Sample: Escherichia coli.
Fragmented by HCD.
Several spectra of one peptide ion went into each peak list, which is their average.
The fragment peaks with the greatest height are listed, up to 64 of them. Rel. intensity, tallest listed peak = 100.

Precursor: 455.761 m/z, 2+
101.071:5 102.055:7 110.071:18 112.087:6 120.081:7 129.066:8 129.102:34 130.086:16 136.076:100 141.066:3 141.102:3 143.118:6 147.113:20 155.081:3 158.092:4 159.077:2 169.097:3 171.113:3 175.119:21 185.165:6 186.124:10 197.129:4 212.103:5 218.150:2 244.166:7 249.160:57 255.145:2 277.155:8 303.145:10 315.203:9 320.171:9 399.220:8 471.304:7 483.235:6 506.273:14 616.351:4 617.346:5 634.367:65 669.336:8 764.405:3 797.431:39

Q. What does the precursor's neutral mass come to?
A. It comes to 909.507 Da, via (m/z − 1.00728) × 2.

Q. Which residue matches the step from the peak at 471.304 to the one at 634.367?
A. The residue matching the gap of 163.063 is tyrosine (Y), residue mass 163.063.

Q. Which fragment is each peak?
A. 147.113 (y(1) +K) | 218.150 (y(2) +A) | 315.203 (y(3) +P) | 471.304 (y(4) +R) | 634.367 (y(5) +Y) | 797.431 (y(6) +Y) | 399.220 (y(6)^2) | 277.155 (b(2) +LY) | 764.405 (b(6)) | 129.102 (y(1)-H2O) | 130.086 (y(1)-NH3) | 617.346 (y(5)-NH3) | 249.160 (a(2)) | 141.102 (internal PA-CO) | 169.097 (internal PA) | 320.171 (internal YR) | 483.235 (internal YYR) | 112.087 (imm(R-NH3)) | 136.076 (imm(Y))

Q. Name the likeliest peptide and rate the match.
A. LYYRPAK
Confidence: 0.99
Alternatives: n/a

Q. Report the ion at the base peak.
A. It is imm(Y) at m/z 136.076: the immonium ion of tyrosine.

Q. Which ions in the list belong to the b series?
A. b2 and b6.